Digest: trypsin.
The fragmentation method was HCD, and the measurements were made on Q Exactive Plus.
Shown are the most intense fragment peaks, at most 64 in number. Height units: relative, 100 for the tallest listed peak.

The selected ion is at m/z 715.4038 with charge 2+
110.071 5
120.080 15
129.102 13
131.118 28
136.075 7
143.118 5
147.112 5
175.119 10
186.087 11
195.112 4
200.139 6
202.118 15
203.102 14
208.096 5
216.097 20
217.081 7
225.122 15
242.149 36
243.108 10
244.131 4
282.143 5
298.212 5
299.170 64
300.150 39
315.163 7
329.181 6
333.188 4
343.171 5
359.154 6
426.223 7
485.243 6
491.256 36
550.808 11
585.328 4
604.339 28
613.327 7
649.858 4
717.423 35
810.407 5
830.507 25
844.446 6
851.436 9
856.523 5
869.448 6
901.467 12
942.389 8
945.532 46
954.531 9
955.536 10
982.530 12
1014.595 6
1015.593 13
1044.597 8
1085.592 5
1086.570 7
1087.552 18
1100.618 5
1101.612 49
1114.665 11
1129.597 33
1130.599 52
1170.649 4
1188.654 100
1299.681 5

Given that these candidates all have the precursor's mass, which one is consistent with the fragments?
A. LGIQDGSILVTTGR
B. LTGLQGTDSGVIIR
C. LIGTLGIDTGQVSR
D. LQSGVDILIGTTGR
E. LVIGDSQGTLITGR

Selected: D, LQSGVDILIGTTGR. Totals of matched b and y ions: 2 for A, 1 for B, 1 for C, 11 for D and 4 for E.

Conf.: 99%
Identified fragments: {"y1 +R": 175.119, "y3 +TG": 333.188, "y5 +GT": 491.256, "y6 +I": 604.339, "y7 +L": 717.423, "y8 +I": 830.507, "y9 +D": 945.532, "y10 +V": 1044.597, "y12 +SG": 1188.654, "b2 +LQ": 242.149, "b3 +S": 329.181, "y12-H2O": 1170.649, "y13-NH3": 1299.681, "y13-H2O(2+)": 649.858, "b2-NH3": 225.122, "internal-TT": 203.102, "internal-QS": 216.097, "internal-SGV": 244.131, "internal-SGVD": 359.154}